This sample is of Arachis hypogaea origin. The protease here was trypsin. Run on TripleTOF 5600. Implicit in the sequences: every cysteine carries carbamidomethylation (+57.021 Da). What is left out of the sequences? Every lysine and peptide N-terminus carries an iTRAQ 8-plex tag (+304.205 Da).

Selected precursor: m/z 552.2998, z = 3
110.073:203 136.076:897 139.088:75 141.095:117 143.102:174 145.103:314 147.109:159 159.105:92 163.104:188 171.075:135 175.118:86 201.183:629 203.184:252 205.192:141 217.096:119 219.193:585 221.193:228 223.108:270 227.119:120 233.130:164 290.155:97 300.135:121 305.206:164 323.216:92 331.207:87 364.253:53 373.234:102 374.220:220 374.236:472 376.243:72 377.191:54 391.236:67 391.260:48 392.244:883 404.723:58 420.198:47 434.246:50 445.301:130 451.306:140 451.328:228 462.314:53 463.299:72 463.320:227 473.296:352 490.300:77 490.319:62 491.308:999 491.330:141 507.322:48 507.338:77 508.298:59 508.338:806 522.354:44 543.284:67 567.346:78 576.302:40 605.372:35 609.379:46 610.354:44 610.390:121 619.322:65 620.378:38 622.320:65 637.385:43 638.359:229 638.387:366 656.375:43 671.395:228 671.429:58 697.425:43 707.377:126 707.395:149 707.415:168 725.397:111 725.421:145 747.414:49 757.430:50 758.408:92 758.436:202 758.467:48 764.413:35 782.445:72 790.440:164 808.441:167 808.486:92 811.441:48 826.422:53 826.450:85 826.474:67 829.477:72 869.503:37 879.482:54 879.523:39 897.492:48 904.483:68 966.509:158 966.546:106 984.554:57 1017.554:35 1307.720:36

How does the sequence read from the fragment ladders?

The precursor sits at m/z 552.2998 with charge 3+, so the neutral mass is 1653.878 Da.

y ions read from the C-terminal end; the starting point is water plus a proton (19.018):
y2 508.338: +489.320 = perhaps G + K(+304.21) (order unknown)
y3 671.395: +163.057 = Y
y4 758.436: +87.041 = S
y5 829.477: +71.041 = A
y7 1017.554: +188.077 = perhaps G + M, or S + T (order unknown)
How far from the last y ion to MH+? 637.33 = perhaps M(+15.99) + W, after taking off the terminal +304.21 (order unknown)

b series, N-terminal end first, starting from the mass of a proton (1.007):
b1 392.244: +391.237 = S with the terminal +304.21
b2 491.308: +99.064 = V
b3 638.387: +147.079 = F
b4 725.421: +87.034 = S
b5 826.450: +101.029 = T
b6 897.492: +71.042 = A

What the steps support is SVFSTASY<gap 489.320>; they leave the rest open.

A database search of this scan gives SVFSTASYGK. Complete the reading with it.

GK[iTRAQ8plex] accounts for the 489.320 gap (calc. 489.322).
Total: 1653.919 Da calculated, 1653.878 Da from the precursor.

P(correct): 99%
Fragment assignments: 136.076 = immonium Y, 364.253 = a(1), 392.244 = b(1), 463.320 = a(2), 473.296 = b(2)-18, 491.308 = b(2), 508.338 = y(2), 610.390 = a(3), 620.378 = b(3)-18, 638.387 = b(3), 671.395 = y(3), 707.395 = b(4)-18, 725.421 = b(4), 758.436 = y(4), 808.441 = b(5)-18, 826.450 = b(5), 829.477 = y(5), 869.503 = a(6), 879.482 = b(6)-18, 897.492 = b(6), 966.509 = b(7)-18, 1017.554 = y(7)